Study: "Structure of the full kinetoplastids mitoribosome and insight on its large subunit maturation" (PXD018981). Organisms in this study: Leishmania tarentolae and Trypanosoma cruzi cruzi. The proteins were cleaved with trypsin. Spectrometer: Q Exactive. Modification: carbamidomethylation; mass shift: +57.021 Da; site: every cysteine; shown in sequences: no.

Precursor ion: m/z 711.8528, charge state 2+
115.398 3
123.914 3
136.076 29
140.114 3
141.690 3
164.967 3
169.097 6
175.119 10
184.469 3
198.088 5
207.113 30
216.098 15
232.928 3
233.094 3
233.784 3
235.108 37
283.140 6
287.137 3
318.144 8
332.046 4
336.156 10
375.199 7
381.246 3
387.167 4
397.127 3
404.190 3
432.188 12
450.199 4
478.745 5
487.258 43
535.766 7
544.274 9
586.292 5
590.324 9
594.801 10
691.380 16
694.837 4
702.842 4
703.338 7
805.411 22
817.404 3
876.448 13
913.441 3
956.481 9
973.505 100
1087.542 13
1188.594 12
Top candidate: YATNPANTSKAER (almost certain, 99%)
Monoisotopic mass: 1421.6899 Da; Backbone bonds with an ion: 9 of 12; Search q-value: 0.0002; Measured neutral mass: 1421.691 Da; Order not shown by the fragments: Y1-A2, S9-K10, A11-E12
Ions assigned: 136.076 (imm Y); 169.097 (internal PA); 175.119 (y1); 198.088 (internal TN-H2O); 207.113 (a2); 216.098 (internal TN); 235.108 (b2); 283.140 (internal NPA); 287.137 (y2-NH3); 318.144 (b3-H2O); 336.156 (b3); 375.199 (y3); 432.188 (b4-H2O); 450.199 (b4); 478.745 (y9-NH3(2+)); 487.258 (y9(2+)); 535.766 (y10-NH3(2+)); 544.274 (y10(2+)); 586.292 (y11-NH3(2+)); 590.324 (y5); 594.801 (y11(2+)); 691.380 (y6); 702.842 (precursor-H2O(2+)); 703.338 (precursor-NH3(2+)); 805.411 (y7); 876.448 (y8); 956.481 (y9-NH3); 973.505 (y9); 1087.542 (y10); 1188.594 (y11)